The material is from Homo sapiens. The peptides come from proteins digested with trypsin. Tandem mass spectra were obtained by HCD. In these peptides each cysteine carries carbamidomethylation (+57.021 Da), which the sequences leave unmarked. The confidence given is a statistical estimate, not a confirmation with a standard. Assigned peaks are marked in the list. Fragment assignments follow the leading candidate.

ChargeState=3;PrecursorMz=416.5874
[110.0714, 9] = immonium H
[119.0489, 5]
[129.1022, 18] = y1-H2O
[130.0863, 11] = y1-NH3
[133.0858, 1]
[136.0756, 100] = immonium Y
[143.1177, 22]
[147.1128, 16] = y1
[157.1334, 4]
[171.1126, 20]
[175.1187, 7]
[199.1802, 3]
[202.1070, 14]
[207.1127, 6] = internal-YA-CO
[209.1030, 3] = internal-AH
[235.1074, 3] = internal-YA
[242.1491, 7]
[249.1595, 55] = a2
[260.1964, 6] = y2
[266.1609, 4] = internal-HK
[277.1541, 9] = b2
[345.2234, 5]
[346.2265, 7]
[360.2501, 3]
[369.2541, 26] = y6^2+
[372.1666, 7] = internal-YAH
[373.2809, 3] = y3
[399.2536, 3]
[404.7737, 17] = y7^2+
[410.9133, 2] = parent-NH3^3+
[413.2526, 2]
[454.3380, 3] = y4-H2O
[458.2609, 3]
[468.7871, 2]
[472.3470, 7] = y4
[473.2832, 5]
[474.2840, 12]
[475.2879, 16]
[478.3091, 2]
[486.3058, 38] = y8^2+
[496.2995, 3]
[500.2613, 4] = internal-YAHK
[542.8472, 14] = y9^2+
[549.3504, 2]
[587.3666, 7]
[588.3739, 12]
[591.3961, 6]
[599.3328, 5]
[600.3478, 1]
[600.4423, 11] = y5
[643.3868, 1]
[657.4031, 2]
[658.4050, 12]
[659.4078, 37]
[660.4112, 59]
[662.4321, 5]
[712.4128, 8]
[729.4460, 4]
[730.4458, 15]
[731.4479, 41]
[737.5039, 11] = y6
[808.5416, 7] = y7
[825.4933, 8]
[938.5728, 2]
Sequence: YIYAHKVLLK - 0.99
Modifications: none
Formula: C62H98N14O13
Calculated mass: 1246.7438 Da
Species: Homo sapiens
Neutral mass: 1246.740 Da
Order not shown by the fragments: none